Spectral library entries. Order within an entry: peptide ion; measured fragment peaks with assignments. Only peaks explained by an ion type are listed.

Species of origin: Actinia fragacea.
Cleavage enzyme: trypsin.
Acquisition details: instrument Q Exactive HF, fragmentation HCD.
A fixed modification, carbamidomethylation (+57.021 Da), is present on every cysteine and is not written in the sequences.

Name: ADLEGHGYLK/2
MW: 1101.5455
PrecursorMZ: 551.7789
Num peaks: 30
102.055 17 imm(E)
110.071 28 imm(H)
129.102 72 y(1)-H2O
130.086 46 y(1)-NH3
136.075 28 imm(Y)
147.112 74 y(1)
159.076 39 a(2)
187.070 42 b(2)
201.122 37 int(DL-CO)
215.138 20 int(LE-CO)
229.117 13 int(DL)
243.133 20 int(LE)
260.196 25 y(2)
300.154 20 b(3)
337.683 11 y(6)^2
393.198 11 y(7)-H2O^2
415.170 18 int(GHGY)
458.746 32 y(8)^2
480.278 50 y(4)
516.259 25 y(9)^2
617.339 23 y(5)
674.359 100 y(6)
680.294 14 b(7)
785.390 25 y(7)-H2O
803.401 79 y(7)
815.363 15 a(8)
843.358 25 b(8)
916.486 29 y(8)
956.443 12 b(9)
1031.509 12 y(9)
P(correct): 99%

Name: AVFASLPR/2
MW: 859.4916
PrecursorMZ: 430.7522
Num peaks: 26
120.081 69 imm(F)
143.117 78 a(2)
171.112 33 b(2)
173.128 2 int(SL-CO)
175.118 7 y(1)
191.117 18 int(FA-CO)
201.123 2 int(SL)
219.112 11 int(FA)
219.149 3 int(VF-CO)
247.143 2 int(VF)
255.144 21 y(2)-NH3
272.171 12 y(2)
288.133 4 int(FAS-H2O)
306.143 4 int(FAS)
318.180 5 b(3)
336.695 2 y(6)-H2O^2
345.699 1 y(6)^2
368.228 1 y(3)-NH3
369.212 3 int(ASLP)
385.254 5 y(3)
454.274 1 y(4)-H2O
472.286 63 y(4)
525.311 4 y(5)-H2O
543.322 61 y(5)
672.379 2 y(6)-H2O
690.390 100 y(6)
P(correct): 99%